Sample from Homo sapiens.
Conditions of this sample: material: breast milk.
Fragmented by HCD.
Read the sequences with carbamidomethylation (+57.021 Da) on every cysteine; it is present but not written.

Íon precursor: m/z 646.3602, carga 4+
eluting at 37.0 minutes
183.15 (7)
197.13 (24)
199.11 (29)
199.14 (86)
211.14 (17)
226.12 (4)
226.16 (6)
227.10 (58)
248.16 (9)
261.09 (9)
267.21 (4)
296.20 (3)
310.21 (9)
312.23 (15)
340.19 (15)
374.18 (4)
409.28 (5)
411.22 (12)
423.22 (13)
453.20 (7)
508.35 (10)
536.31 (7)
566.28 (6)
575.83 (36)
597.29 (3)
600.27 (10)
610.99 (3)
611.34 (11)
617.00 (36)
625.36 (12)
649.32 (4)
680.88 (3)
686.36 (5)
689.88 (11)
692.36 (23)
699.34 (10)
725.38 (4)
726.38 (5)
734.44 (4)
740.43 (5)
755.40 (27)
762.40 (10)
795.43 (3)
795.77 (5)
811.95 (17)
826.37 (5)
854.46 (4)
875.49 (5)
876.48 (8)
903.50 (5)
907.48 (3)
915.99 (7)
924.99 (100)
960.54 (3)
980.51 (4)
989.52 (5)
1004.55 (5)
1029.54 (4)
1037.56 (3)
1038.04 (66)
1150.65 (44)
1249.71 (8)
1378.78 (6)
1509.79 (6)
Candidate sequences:
* VVLPVPQ[Deamidated]PEIMEVPKAKDTVYTK (confidence 0.99)
Modified residues: deamidation on Q7; Elemental formula: C119H196N26O35S; Calculated mass: 2581.4077 Da; Share of listed intensity explained: 91%; Measured neutral mass: 2581.412 Da; Order taken from the database: P8-E9, P14-A16, T19-V20, T22-K23
Matched peaks: y16++ = 924.99; b2 = 199.14; y18++ = 1038.04; int. PQ[Deamidated] = 227.10; y10 = 1150.65; y16+++ = 617.00; y10++ = 575.83; int. PQ[Deamidated]-CO = 199.11; y13++ = 755.40; int. PV = 197.13; y18+++ = 692.36; int. LP = 211.14; y14++ = 811.95; b3 = 312.23; int. PEI = 340.19; int. PVPQ[Deamidated] = 423.22; y11++ = 625.36; y3 = 411.22; y12++ = 689.88; y5 = 611.34; int. PEIME = 600.27; b5 = 508.35; int. PEIMEV = 699.34; y2 = 248.16; int. VLP = 310.21; int. ME = 261.09; y11 = 1249.71; int. PQ[Deamidated]PE = 453.20; int. LP-CO = 183.15; y16-H2O++ = 915.99; y13 = 1509.79; int. PK = 226.16; int. PQ[Deamidated]PEI = 566.28; b4 = 409.28; y6 = 726.38; y21+++ isotope = 795.77; y17++ = 989.52; y17-H2O++ = 980.51; y7 = 854.46; int. EIM = 374.18; y19+++ = 725.38; int. PVPQ[Deamidated]PE = 649.32; b7 = 734.44; y18-NH3++ = 1029.54; y8-H2O = 907.48; y12-H2O++ = 680.88; y21+++ = 795.43; b9 = 960.54